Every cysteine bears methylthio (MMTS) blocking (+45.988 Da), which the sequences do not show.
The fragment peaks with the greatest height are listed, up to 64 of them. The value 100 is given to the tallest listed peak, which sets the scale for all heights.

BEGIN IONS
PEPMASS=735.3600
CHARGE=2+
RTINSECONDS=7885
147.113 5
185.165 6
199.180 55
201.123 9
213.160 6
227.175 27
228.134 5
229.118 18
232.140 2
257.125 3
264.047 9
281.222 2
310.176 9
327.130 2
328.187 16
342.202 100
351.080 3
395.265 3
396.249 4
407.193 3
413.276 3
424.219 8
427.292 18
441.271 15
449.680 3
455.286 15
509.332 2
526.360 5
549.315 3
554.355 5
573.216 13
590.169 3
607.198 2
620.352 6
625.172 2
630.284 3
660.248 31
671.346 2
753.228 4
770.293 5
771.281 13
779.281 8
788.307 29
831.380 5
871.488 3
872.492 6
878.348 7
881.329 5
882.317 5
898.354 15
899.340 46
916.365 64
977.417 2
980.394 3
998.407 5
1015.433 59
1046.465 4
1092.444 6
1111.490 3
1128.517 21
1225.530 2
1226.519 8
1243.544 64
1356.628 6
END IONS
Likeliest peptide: LLDLVQQSCNYK, near certain, 99%
Elemental formula: C63H104N16O20S2
Theoretical neutral mass: 1468.7054 Da
Matched intensity: 88%
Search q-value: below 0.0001
Species: Mus musculus
Measured neutral mass: 1468.705 Da
Stretches of unproven order: none
Peak annotations: y(1) 147.11, y(2) 310.18, y(3) 424.22, y(4) 573.22, y(5) 660.25, y(6) 788.31, y(7) 916.37, y(8) 1015.43, y(9) 1128.52, y(10) 1243.54, y(11) 1356.63, b(2) 227.18, b(3) 342.20, b(4) 455.29, b(5) 554.36, y(3)-NH3 407.19, y(6)-H2O 770.29, y(6)-NH3 771.28, y(7)-H2O 898.35, y(7)-NH3 899.34, y(7)-H2O++ 449.68, y(8)-NH3 998.41, y(9)-NH3 1111.49, y(10)-H2O 1225.53, y(10)-NH3 1226.52, a(2) 199.18, a(4) 427.29, a(5) 526.36, LV-CO internal 185.17, LD-CO internal 201.12, LV internal 213.16, VQ internal 228.13, LD internal 229.12, QQ internal 257.13, CN internal 264.05, DLV internal 328.19, SCN internal 351.08, LDLV internal 441.27

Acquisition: Derived from Mus musculus. Experimental condition: strain: TSGFP trophoblast stem cell line; material: trophoblast stem cells; genotype: Tbl1x-3xFlag overexpression; treatment: PD0325901; dose: 3 µM; extract: anti-FLAG co-immunoprecipitation of nuclear extract, on-bead digest; method: Orbitrap Fusion Lumos. The proteins were cleaved with trypsin. Fragmentation was carried out by HCD.